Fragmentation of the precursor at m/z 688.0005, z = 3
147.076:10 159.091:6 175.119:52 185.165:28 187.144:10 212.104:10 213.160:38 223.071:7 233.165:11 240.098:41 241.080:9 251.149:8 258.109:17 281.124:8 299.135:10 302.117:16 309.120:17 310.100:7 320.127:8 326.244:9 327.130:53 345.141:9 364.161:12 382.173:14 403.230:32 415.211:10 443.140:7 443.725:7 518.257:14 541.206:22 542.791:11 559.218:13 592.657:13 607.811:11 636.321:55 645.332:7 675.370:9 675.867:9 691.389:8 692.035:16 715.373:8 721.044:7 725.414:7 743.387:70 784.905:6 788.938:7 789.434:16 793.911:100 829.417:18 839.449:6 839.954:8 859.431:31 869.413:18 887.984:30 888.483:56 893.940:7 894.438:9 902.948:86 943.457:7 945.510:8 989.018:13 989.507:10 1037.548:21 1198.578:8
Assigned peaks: 175.119 (y1 +R) | 403.230 (y3 +ID) | 518.257 (y4 +D) | 443.725 (y7(2+) +PRD) | 607.811 (y11(2+)) | 636.321 (y12(2+) +G) | 743.387 (y14(2+) +IT) | 793.911 (y15(2+) +T) | 859.431 (y16(2+) +M) | 902.948 (y17(2+) +S) | 258.109 (b2 +EQ) | 345.141 (b3 +S) | 869.413 (y7-NH3) | 784.905 (y15-H2O(2+)) | 893.940 (y17-H2O(2+)) | 894.438 (y17-NH3(2+)) | 240.098 (b2-H2O) | 241.080 (b2-NH3) | 327.130 (b3-H2O) | 559.218 (b5-H2O) | 302.117 (internal SMT-H2O) | 320.127 (internal SMT)
Sequence: EQSMTITGGSALPRDDIDR [0.99]
Chemical formula: C83H140N26O33S | Share of listed intensity explained: 55% | Observed mass: 2060.980 Da
Likely also present: LHVNLNWNQNPSGGQQQK [z=3] - 251.149 (b2) | 645.332 (y6) | 691.389 (b6) | 829.417 (y8) | 943.457 (y9)

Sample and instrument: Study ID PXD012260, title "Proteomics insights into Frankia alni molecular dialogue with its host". The sample analysed here came from Frankia alni ACN14a. Experimental condition: strain: ACN14a. Digestion enzyme: trypsin. MS/MS acquired on Q Exactive.